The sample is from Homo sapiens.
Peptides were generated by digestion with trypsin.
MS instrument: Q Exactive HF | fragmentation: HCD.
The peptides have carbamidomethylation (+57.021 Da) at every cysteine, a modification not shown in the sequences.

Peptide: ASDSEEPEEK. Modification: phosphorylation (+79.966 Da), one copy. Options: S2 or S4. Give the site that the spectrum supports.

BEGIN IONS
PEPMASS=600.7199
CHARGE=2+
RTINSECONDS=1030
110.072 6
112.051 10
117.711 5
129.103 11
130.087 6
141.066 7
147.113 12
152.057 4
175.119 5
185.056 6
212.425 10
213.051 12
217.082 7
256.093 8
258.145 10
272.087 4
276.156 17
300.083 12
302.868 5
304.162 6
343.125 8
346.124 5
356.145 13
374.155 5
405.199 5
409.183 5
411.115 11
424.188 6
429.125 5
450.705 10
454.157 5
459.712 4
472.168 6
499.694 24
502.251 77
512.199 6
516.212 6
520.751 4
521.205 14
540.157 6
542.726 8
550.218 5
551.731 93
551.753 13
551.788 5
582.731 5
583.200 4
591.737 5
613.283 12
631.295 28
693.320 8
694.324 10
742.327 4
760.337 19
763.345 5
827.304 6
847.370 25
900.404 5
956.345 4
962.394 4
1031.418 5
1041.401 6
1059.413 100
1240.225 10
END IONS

The ions y7++ at 424.188, y7+ at 847.370 and y8+ at 962.394 fit S2 and not S4. The modification resides on S2; written in full, AS(ph)DSEEPEEK.

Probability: 0.99
Annotation:
y1+ +K	147.113
y2+ +E	276.156
y3+ +E	405.199
y4+ +P	502.251
y5+ +E	631.295
y6+ +E	760.337
y7+ +S	847.370
y7++	424.188
y8+ +D	962.394
y1-H2O+	129.103
y1-NH3+	130.087
y2-H2O+	258.145
y5-H2O+	613.283
y6-H2O+	742.327
y9-H3PO4+	1031.418
y9-H3PO4++	516.212
b2-H3PO4+	141.066
b3-H3PO4+	256.093
b4-H3PO4+	343.125
b5-H3PO4+	472.168
b8-H3PO4+	827.304
b9-H3PO4+	956.345
precursor-H3PO4++	551.731
internal SE	217.082
internal SEE	346.124
internal EEP	356.145